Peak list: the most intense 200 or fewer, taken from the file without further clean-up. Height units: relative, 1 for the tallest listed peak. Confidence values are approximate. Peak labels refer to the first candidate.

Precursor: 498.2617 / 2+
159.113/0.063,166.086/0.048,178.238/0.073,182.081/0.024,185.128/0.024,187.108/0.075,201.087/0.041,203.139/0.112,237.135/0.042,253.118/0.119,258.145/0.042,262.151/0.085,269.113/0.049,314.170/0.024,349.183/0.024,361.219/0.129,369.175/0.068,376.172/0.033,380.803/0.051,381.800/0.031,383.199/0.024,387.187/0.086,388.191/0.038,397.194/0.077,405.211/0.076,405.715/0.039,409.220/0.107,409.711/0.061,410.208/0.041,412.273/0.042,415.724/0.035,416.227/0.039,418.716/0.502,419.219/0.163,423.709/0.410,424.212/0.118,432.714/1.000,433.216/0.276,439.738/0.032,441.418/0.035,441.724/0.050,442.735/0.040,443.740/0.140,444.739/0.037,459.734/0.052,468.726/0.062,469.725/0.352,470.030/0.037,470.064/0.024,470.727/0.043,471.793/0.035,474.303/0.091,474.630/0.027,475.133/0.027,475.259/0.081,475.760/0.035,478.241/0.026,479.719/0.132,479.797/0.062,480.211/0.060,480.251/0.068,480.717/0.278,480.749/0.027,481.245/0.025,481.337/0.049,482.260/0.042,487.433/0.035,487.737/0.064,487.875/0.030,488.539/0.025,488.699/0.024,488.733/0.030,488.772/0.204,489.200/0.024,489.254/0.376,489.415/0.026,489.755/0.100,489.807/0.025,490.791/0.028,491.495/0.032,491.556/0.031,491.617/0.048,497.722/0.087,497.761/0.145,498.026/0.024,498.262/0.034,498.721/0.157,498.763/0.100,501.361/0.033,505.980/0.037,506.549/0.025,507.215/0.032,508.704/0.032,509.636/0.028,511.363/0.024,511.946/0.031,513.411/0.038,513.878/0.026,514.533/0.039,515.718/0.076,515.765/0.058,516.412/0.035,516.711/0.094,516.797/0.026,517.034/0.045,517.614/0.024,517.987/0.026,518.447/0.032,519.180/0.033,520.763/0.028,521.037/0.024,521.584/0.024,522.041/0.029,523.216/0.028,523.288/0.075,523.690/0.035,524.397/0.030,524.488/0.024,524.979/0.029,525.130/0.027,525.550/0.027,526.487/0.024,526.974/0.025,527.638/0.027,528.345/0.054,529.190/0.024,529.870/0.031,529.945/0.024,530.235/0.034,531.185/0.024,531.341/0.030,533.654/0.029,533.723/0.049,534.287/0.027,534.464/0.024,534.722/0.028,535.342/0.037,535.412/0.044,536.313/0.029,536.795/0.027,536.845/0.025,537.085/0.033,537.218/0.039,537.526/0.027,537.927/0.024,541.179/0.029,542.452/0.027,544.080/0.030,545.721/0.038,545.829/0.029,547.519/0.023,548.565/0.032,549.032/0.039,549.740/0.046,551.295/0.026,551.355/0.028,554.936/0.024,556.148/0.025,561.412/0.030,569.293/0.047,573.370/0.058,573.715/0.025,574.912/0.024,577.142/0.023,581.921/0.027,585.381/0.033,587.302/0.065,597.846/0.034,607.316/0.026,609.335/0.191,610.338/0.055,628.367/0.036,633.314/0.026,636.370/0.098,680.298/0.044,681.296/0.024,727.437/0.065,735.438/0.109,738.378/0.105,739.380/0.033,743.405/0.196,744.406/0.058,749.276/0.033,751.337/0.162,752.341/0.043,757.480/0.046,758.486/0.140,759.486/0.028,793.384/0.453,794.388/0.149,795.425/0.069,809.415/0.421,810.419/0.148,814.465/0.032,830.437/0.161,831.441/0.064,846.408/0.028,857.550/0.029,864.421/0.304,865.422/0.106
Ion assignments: 166.086 y(1) +F; 253.118 y(2) +S; 409.220 y(3) +R; 609.335 y(5) +IS; 738.378 y(6) +E; 809.415 y(7) +A; 405.211 y(7)^2+; 187.108 b(2) +SV; 258.145 b(3) +A; 387.187 b(4) +E; 587.302 b(6) +IS; 743.405 b(7) +R; 830.437 b(8) +S; 415.724 b(8)^2+; 478.241 y(4)-18; 369.175 b(4)-18; 482.260 b(5)-18; 569.293 b(6)-18; 159.113 a(2); 489.254 precursor-18^2+; 498.262 precursor^2+; 314.170 int. AEI; 388.191 b(4) iso1; 405.715 y(7)^2+ iso1; 489.755 precursor-18^2+ iso1; 610.338 y(5) iso1; 739.380 y(6) iso1; 744.406 b(7) iso1; 810.419 y(7) iso1; 831.441 b(8) iso1
Proposed peptide: SVAEISRSF 99%
Mods: none
Molecular formula: C43H70N12O15
Theoretical neutral mass: 994.5084 Da
Precursor mass error: +0.5 ppm
Intensity explained: 21%
From protein: Ubiquitin conjugation factor E4 A (UBE4A, Q14139)
Protein positions: 64-72
Organism: Homo sapiens
Observed mass: 994.509 Da

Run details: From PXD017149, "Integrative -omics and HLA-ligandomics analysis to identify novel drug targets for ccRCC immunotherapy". Species of origin: Homo sapiens. Recorded for this sample: material: kidney tumor tissue; clinical group: clear cell renal cell carcinoma. These are peptides measured without any protease digest. Instrument and fragmentation method: LTQ Orbitrap, CID.